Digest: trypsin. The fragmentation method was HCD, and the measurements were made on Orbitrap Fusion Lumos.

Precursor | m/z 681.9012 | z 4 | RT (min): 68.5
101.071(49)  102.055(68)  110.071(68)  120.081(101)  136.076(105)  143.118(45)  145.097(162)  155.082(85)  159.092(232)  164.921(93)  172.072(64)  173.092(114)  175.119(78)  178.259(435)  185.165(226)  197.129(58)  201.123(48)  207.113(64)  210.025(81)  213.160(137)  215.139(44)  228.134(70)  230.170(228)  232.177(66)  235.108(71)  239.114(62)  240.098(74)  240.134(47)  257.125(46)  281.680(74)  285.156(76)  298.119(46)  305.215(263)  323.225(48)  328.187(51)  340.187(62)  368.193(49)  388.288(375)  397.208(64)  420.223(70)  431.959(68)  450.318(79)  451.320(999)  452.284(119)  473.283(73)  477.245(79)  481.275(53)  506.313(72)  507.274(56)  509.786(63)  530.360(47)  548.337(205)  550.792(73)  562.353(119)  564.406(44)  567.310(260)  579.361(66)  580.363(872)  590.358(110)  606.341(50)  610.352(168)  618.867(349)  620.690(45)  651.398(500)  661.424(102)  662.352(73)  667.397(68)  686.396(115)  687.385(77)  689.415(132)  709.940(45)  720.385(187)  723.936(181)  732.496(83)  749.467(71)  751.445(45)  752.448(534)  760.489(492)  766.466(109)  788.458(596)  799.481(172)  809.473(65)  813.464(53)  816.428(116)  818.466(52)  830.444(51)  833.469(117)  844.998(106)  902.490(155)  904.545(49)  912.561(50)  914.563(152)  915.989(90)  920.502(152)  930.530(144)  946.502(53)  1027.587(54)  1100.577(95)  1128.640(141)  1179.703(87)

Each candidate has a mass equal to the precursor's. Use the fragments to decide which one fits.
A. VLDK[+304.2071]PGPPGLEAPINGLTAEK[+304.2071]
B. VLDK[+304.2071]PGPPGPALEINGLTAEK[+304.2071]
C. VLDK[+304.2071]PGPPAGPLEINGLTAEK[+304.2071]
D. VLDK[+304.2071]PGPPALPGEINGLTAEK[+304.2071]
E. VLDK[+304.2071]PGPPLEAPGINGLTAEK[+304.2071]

Result: C, VLDK[+304.2071]PGPPAGPLEINGLTAEK[+304.2071]. Count of matched b and y ions: 12 for A, 14 for B, 17 for C, 15 for D and 12 for E.

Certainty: very high
Fragment matches:
* 451.320 = y1
* 580.363 = y2
* 651.398 = y3
* 752.448 = y4
* 213.160 = b2
* 328.187 = b3
* 760.489 = b4
* 914.563 = b6
* 506.313 = b7++
* 1179.703 = b9
* 590.358 = b9++
* 618.867 = b10++
* 667.397 = b11++
* 723.936 = b12++
* 788.458 = b13++
* 844.998 = b14++
* 930.530 = b16++
* 562.353 = y2-H2O
* 281.680 = y2-H2O++
* 904.545 = y6-H2O
* 610.352 = b10-NH3++
* 1128.640 = b20-H2O++
* 185.165 = a2
* 732.496 = a4
* 145.097 = int. TA-CO
* 155.082 = int. PG
* 172.072 = int. NG
* 173.092 = int. TA
* 197.129 = int. LT-H2O
* 215.139 = int. LT
* 228.134 = int. IN
* 285.156 = int. ING
* 340.187 = int. PLE
* 397.208 = int. GPLE
* 420.223 = int. PGPPA
* 477.245 = int. PGPPAG
* 530.360 = int. K[+304.2071]P
* 548.337 = int. DK[+304.2071]
* 567.310 = int. PLEIN
* 661.424 = int. LDK[+304.2071]
* 102.055 = imm. E
* 305.215 = intact tag